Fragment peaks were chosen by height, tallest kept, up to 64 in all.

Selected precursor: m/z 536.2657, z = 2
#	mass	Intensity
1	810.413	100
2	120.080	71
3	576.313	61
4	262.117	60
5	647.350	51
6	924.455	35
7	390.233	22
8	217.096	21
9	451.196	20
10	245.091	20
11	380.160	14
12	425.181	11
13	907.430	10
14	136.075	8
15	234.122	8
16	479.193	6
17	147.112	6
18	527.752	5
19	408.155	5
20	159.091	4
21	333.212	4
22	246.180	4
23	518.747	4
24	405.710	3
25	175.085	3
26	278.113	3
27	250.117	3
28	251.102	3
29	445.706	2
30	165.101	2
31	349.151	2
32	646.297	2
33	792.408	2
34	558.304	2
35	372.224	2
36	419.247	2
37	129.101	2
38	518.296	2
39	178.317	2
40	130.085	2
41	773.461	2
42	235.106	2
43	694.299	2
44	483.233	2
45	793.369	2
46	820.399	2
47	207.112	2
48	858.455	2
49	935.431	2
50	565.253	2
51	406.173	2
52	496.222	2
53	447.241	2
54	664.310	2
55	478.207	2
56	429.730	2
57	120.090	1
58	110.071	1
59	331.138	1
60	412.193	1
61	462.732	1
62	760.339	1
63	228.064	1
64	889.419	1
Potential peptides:
#1 FNYAWGSVK (0.99)
Chemical formula: C52H70N12O13
Monoisotopic mass: 1070.5185 Da
Bond coverage: 8 of 8
Neutral mass: 1070.517 Da
Order taken from the database: none
Identified fragments:
147.112 → y1 +K
246.180 → y2 +V
333.212 → y3 +S
390.233 → y4 +G
576.313 → y5 +W
647.350 → y6 +A
810.413 → y7 +Y
405.710 → y7²⁺
924.455 → y8 +N
462.732 → y8²⁺
262.117 → b2 +FN
425.181 → b3 +Y
496.222 → b4 +A
129.101 → y1-H2O
130.085 → y1-NH3
372.224 → y4-H2O
558.304 → y5-H2O
792.408 → y7-H2O
907.430 → y8-NH3
245.091 → b2-NH3
408.155 → b3-NH3
478.207 → b4-H2O
479.193 → b4-NH3
234.122 → a2
527.752 → prec-NH3²⁺
207.112 → internal YA-CO
235.106 → internal YA
250.117 → internal NY-CO
278.113 → internal NY
331.138 → internal WGS
349.151 → internal NYA
120.080 → imm(F)
136.075 → imm(Y)
159.091 → imm(W)

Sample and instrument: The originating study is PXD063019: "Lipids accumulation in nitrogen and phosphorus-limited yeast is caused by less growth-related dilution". Species in the dataset: Yarrowia lipolytica and Rhodotorula toruloides. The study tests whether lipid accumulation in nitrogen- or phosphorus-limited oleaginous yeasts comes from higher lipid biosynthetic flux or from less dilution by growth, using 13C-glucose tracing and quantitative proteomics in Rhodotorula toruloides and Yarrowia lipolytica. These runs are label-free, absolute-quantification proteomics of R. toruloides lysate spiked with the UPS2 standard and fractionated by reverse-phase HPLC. Experimental condition: strain: IFO0880; material: cells; method: label-free data-dependent acquisition, Orbitrap Fusion Lumos. Proteolytic enzyme: trypsin. The peptide ions were fragmented by HCD.